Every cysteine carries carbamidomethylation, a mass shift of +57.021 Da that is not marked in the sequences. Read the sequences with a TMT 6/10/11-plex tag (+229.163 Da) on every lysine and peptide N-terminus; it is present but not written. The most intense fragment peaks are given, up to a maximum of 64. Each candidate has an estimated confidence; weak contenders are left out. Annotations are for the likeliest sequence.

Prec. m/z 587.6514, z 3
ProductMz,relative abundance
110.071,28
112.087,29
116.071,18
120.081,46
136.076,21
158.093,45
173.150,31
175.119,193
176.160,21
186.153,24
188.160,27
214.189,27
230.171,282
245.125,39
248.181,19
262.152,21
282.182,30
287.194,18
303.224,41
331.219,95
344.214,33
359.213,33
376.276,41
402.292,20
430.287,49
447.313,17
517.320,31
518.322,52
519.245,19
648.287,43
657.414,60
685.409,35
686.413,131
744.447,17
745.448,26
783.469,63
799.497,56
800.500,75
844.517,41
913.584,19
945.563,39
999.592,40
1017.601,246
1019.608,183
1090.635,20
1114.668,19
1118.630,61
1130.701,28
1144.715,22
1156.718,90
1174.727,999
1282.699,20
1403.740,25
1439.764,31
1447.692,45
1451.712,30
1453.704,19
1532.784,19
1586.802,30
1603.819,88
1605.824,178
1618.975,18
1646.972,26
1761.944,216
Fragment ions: 230.171 is whole tag; 175.119 is y1; 331.219 is a1; 1118.630 is b5; 120.081 is imm(F); 158.093 is y1-17; 648.287 is b3; 359.213 is b1; 1439.764 is b8; 112.087 is imm(R-17); 136.076 is imm(Y); 1090.635 is a5; 519.245 is b2
Best match: ECEIKYTGFR, probability 90%
PTMs: only the fixed ones
Monoisotopic mass: 1759.9333 Da
Error: -0.5 ppm
Explained intensity: 21%
Bond coverage: 6 of 9

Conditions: The analysed material came from Homo sapiens. Recorded for this sample: strain: iPSC line with NKX2-1 GFP and SFTPC tdTomato reporters; material: iPSC-derived alveolar epithelial type 2 cells; genotype: doxycycline-inducible KRAS G12D in AAVS1; extract: whole proteome; tmt mix: doxycycline vs vehicle. The protease used was trypsin. The instrument in this experiment was Q Exactive HF-X. Note that fragments of known charge are reported as if singly charged.